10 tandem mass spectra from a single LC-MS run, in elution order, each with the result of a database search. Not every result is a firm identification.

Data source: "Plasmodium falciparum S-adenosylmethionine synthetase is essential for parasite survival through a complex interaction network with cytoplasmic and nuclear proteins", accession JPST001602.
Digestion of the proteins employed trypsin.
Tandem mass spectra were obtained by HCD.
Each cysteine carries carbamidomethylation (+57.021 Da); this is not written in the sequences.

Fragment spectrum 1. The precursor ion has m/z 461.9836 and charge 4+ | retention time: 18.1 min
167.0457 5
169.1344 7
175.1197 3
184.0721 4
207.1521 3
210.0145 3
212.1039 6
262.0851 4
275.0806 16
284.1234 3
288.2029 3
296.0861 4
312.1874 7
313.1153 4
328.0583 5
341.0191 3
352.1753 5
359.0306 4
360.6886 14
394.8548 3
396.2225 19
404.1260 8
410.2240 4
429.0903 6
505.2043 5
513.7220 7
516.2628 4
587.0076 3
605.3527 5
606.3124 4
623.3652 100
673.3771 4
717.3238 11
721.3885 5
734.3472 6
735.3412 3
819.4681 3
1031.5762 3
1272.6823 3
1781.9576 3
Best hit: NCEPGEKPNPVPTHLR
Confidence: 90%
Runners-up: -
Fragment ions: {"y(1)+ +R": 175.1197, "y(2)+ +L": 288.2029, "y(5)+ +PTH": 623.3652, "y(5)++": 312.1874, "y(7)+ +PV": 819.4681, "y(13)++": 721.3885, "b(2)+ +NC": 275.0806, "b(3)+ +E": 404.1260, "b(9)++": 513.7220, "y(5)-H2O+": 605.3527, "b(9)-NH3++": 505.2043, "PN internal": 212.1039, "EPG internal": 284.1234}

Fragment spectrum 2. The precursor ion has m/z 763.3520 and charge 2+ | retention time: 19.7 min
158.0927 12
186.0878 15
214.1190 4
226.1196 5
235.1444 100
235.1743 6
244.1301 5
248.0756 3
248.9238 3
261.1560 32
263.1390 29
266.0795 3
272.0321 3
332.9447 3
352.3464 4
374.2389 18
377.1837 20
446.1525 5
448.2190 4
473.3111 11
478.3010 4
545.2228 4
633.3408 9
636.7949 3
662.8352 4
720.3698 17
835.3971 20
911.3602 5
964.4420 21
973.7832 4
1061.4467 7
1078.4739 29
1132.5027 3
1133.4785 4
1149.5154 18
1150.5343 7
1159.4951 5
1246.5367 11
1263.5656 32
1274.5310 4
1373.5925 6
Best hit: YVNANEDSCVLNK
Confidence: 99%
Runners-up: -
Fragment ions: {"y(2)+ +NK": 261.1560, "y(3)+ +L": 374.2389, "y(4)+ +V": 473.3111, "y(5)+ +C": 633.3408, "y(6)+ +S": 720.3698, "y(7)+ +D": 835.3971, "y(8)+ +E": 964.4420, "y(9)+ +N": 1078.4739, "y(10)+ +A": 1149.5154, "y(11)+ +N": 1263.5656, "b(2)+ +YV": 263.1390, "b(3)+ +N": 377.1837, "b(4)+ +A": 448.2190, "y(2)-NH3+": 244.1301, "y(9)-NH3+": 1061.4467, "y(10)-NH3+": 1132.5027, "y(11)-NH3+": 1246.5367, "a(2)+": 235.1444, "NA-CO internal": 158.0927, "NA internal": 186.0878, "VN internal": 214.1190, "NEDS internal": 446.1525}

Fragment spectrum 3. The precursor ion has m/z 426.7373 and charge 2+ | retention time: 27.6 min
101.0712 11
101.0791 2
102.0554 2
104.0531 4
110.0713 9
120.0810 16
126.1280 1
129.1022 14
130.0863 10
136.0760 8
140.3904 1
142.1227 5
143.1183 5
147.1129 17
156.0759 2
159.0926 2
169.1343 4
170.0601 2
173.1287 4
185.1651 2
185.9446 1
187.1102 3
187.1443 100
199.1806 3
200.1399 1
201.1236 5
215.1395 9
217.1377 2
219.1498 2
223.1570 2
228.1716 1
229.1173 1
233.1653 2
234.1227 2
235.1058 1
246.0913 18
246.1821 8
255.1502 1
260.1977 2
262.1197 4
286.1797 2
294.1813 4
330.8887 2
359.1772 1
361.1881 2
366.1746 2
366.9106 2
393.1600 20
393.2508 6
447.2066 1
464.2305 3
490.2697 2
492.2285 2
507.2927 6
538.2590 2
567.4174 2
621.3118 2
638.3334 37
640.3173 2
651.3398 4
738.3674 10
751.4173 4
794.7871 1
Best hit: TIMNFVK
Confidence: 99%
Runners-up: -
Fragment ions: {"y(1)+ +K": 147.1129, "y(2)+ +V": 246.1821, "y(3)+ +F": 393.2508, "y(4)+ +N": 507.2927, "y(5)+ +M": 638.3334, "y(6)+ +I": 751.4173, "b(2)+ +TI": 215.1395, "y(1)-H2O+": 129.1022, "y(1)-NH3+": 130.0863, "y(2)-H2O+": 228.1716, "y(4)-NH3+": 490.2697, "y(5)-NH3+": 621.3118, "a(2)+": 187.1443, "NF-CO internal": 234.1227, "MN internal": 246.0913, "NF internal": 262.1197, "IMN internal": 359.1772, "NFV internal": 361.1881, "MNF internal": 393.1600, "MNFV internal": 492.2285, "imm(M)": 104.0531, "imm(F)": 120.0810}

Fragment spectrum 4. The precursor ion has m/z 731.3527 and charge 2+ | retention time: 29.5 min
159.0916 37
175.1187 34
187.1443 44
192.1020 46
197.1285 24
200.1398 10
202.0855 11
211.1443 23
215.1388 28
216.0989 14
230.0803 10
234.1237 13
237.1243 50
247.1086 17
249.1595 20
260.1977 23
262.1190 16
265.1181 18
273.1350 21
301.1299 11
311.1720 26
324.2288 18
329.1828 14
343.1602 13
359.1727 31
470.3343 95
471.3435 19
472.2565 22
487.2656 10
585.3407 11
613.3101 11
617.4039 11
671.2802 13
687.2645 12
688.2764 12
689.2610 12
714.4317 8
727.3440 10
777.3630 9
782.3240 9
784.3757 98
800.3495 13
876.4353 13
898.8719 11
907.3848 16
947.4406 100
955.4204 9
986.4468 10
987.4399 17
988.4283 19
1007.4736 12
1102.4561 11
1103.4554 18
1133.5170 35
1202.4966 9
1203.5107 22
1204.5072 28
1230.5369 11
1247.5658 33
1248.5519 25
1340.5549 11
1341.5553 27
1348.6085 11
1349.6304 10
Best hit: ITNWYGNYQFR
Confidence: 99%
Runners-up: -
Fragment ions: {"y(1)+ +R": 175.1187, "y(4)+ +YQF": 613.3101, "y(5)+ +N": 727.3440, "y(6)+ +G": 784.3757, "y(7)+ +Y": 947.4406, "y(8)+ +W": 1133.5170, "y(9)+ +N": 1247.5658, "y(10)+ +T": 1348.6085, "b(2)+ +IT": 215.1388, "b(3)+ +N": 329.1828, "y(9)-NH3+": 1230.5369, "b(2)-H2O+": 197.1285, "b(3)-H2O+": 311.1720, "a(2)+": 187.1443, "imm(W)": 159.0916}

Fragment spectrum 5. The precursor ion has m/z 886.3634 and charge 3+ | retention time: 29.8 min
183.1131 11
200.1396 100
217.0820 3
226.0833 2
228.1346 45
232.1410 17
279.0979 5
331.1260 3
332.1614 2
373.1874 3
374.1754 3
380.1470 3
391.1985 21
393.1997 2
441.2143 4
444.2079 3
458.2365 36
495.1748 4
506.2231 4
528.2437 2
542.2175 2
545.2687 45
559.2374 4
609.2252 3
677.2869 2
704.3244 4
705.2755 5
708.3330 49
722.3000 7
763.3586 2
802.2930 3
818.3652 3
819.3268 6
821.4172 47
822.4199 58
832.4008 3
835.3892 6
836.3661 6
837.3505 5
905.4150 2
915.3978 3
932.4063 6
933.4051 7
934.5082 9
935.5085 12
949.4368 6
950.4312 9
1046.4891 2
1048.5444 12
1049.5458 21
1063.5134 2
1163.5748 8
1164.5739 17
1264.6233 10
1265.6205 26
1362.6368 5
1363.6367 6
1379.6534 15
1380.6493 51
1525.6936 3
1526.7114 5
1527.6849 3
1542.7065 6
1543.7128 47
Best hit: ENDENKNVEEEDDDFMDAIEEK
Confidence: 60%
Runners-up: -
Fragment ions: {"y(7)+": 835.3892, "y(7)-NH3+": 818.3652, "b(2)-H2O+": 226.0833, "a(3)+": 331.1260}
Probably mixed in: NLYDTDNIIYSPEGR (2+), giving b(2)+ 228.1346, y(2)+ 232.1410, b(3)+ 391.1985, y(4)+ 458.2365, b(4)+ 506.2231, y(5)+ 545.2687, y(6)+ 708.3330, b(6)+ 722.3000, y(7)+ 821.4172, y(9)+ 1048.5444, y(10)+ 1163.5748, y(11)+ 1264.6233, y(13)+ 1542.7065

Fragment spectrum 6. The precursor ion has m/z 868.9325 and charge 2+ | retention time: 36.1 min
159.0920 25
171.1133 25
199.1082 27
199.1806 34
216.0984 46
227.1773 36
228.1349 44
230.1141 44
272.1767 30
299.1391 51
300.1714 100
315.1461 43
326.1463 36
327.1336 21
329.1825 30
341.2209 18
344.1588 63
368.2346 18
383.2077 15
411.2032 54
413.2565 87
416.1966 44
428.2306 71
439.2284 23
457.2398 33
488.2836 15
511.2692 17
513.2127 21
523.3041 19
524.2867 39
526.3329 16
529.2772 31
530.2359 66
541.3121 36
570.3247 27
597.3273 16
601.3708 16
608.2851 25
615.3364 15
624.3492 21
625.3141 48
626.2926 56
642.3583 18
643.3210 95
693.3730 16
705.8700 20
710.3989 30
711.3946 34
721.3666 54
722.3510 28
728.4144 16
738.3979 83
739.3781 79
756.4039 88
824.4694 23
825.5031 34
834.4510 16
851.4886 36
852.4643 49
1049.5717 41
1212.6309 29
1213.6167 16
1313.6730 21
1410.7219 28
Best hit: YYPTYGYDILNNIK
Confidence: 90%
Runners-up: -
Fragment ions: {"y(4)+": 488.2836, "y(5)+ +L": 601.3708, "y(9)+": 1049.5717, "y(10)+ +Y": 1212.6309, "y(11)+ +T": 1313.6730, "y(12)+ +P": 1410.7219, "y(12)++": 705.8700, "b(2)+ +YY": 327.1336, "a(2)+": 299.1391}

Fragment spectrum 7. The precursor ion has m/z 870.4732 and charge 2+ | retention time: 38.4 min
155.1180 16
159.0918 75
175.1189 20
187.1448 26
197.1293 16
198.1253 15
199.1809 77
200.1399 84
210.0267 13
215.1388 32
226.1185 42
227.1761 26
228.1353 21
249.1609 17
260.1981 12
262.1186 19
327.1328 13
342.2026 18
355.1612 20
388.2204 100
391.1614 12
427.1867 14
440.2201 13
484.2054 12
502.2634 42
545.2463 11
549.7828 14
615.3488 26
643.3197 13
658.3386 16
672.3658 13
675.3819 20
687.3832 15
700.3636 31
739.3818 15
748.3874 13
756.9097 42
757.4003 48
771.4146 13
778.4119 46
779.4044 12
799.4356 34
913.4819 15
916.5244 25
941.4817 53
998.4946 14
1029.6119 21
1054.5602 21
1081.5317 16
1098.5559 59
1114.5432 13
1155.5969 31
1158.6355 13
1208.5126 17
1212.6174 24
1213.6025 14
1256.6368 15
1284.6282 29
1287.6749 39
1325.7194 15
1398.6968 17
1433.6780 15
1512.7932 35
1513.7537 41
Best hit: NIPQEELQITQWIK
Confidence: 99%
Runners-up: -
Fragment ions: {"y(2)+ +IK": 260.1981, "y(5)+ +TQW": 675.3819, "y(7)+ +QI": 916.5244, "y(8)+ +L": 1029.6119, "y(9)+ +E": 1158.6355, "y(10)+ +E": 1287.6749, "y(12)+ +PQ": 1512.7932, "y(12)++": 756.9097, "b(2)+ +NI": 228.1353, "y(12)-NH3++": 748.3874, "a(2)+": 200.1399, "PQE internal": 355.1612, "PQEE internal": 484.2054, "imm(W)": 159.0918}
Probably mixed in: LLDNETLYYLNPSGK (2+), giving b(2)+ 227.1761, b(3)+ 342.2026, y(4)+ 388.2204, y(5)+ 502.2634, y(6)+ 615.3488, y(7)+ 778.4119, y(9)+ 1054.5602, y(10)+ 1155.5969, y(12)+ 1398.6968

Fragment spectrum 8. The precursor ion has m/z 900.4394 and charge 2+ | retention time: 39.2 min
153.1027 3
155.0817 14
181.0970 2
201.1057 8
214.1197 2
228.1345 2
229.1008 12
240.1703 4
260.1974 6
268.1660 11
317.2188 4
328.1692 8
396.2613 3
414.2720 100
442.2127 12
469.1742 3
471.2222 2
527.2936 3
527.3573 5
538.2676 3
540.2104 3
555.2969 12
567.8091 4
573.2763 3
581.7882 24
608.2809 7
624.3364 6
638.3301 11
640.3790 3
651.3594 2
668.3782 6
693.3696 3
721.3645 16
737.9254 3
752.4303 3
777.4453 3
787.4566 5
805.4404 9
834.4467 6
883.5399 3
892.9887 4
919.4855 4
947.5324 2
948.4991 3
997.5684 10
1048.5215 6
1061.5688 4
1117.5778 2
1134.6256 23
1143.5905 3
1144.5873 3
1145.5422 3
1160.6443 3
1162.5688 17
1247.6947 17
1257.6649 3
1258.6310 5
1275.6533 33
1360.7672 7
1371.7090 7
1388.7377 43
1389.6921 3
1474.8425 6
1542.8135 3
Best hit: [Acetyl]-MDPTAVNNYPVFYVK
Confidence: 60%
Runners-up: -
Fragment ions: {"y(6)+": 752.4303, "y(9)+ +NNY": 1143.5905, "b(4)-H2O+": 469.1742, "b(5)-H2O+": 540.2104, "y(9)+ 13C": 1144.5873}

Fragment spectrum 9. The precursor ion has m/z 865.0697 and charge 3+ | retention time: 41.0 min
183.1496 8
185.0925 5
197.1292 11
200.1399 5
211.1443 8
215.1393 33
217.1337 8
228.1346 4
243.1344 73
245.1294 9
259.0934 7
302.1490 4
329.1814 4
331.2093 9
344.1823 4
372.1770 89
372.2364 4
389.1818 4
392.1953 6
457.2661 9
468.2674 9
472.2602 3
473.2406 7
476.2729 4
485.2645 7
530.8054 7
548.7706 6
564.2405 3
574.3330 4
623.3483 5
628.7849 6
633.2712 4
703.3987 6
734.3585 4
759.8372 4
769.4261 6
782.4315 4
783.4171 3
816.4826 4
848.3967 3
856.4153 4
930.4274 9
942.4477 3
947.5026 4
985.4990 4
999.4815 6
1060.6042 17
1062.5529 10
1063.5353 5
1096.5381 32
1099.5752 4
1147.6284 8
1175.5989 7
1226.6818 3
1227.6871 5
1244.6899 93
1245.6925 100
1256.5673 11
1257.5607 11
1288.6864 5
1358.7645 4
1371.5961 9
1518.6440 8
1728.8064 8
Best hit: AVDGPFFMPLFDCPGCTNVHGVR
Confidence: 99%
Runners-up: -
Fragment ions: {"y(3)+ +GVR": 331.2093, "y(4)+ +H": 468.2674, "y(7)+ +TNV": 782.4315, "y(8)+ +C": 942.4477, "y(9)+ +G": 999.4815, "y(10)+ +P": 1096.5381, "y(10)++": 548.7706, "y(11)+ +C": 1256.5673, "y(11)++": 628.7849, "y(12)+ +D": 1371.5961, "y(13)+ +F": 1518.6440, "y(13)++": 759.8372, "y(15)+ +PL": 1728.8064, "y(16)++ +M": 930.4274, "b(7)+": 734.3585, "y(11)+ 13C": 1257.5607}
Probably mixed in: LEEIPSPFLNISEIK (2+), giving b(2)+ 243.1344, b(3)+ 372.1770, y(4)+ 476.2729, b(4)+ 485.2645, y(6)+ 703.3987, y(7)+ 816.4826, y(9)+ 1060.6042, y(11)+ 1244.6899

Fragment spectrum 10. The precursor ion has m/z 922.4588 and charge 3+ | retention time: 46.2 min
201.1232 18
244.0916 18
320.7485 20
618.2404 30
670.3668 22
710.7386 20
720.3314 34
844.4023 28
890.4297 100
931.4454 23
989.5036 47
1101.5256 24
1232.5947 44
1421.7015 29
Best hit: DFSMHLLSLGYGVLNEVGLNNTSER
Confidence: 90%
Runners-up: -
Fragment ions: {"y(6)+": 720.3314, "y(8)+ +GL": 890.4297, "y(9)+ +V": 989.5036, "y(11)+ +NE": 1232.5947, "b(5)+": 618.2404, "b(7)+ +LL": 844.4023, "b(8)+ +S": 931.4454, "b(10)+ +LG": 1101.5256, "LS internal": 201.1232, "NE internal": 244.0916}